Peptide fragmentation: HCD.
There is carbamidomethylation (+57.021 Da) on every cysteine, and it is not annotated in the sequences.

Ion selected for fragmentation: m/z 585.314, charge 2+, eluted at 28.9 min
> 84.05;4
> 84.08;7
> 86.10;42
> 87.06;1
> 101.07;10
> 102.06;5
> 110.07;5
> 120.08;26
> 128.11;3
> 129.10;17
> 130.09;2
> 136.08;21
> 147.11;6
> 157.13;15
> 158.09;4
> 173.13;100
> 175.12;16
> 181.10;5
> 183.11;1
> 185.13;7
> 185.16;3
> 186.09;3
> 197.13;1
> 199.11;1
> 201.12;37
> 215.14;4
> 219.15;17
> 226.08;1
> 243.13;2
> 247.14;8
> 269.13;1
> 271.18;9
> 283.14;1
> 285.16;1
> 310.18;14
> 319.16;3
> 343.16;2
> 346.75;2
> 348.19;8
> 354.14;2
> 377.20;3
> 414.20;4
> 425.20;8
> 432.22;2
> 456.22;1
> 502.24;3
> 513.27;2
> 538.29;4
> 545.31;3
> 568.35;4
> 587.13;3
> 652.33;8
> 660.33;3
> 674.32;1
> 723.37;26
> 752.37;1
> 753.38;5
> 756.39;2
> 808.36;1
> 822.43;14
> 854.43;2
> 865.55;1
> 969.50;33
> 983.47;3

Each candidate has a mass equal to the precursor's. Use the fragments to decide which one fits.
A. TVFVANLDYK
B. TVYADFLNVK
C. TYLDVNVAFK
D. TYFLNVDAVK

TVFVANLDYK, labeled A. Totals of matched b and y ions: 10 for A, 3 for B, 1 for C and 1 for D.

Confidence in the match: confident, 99%
Annotation: 84.08 (immonium K-NH3); 86.10 (immonium L/I); 87.06 (immonium N); 120.08 (immonium F); 129.10 (y1-H2O); 130.09 (y1-NH3); 136.08 (immonium Y); 147.11 (y1); 158.09 (internal AN-CO); 173.13 (a2); 183.11 (b2-H2O); 186.09 (internal AN); 201.12 (b2); 219.15 (internal VF-CO); 247.14 (internal VF); 285.16 (internal VAN); 310.18 (y2); 343.16 (internal NLD); 348.19 (b3); 414.20 (internal ANLD); 425.20 (y3); 432.22 (internal FVAN); 538.29 (y4); 652.33 (y5); 723.37 (y6); 822.43 (y7); 969.50 (y8)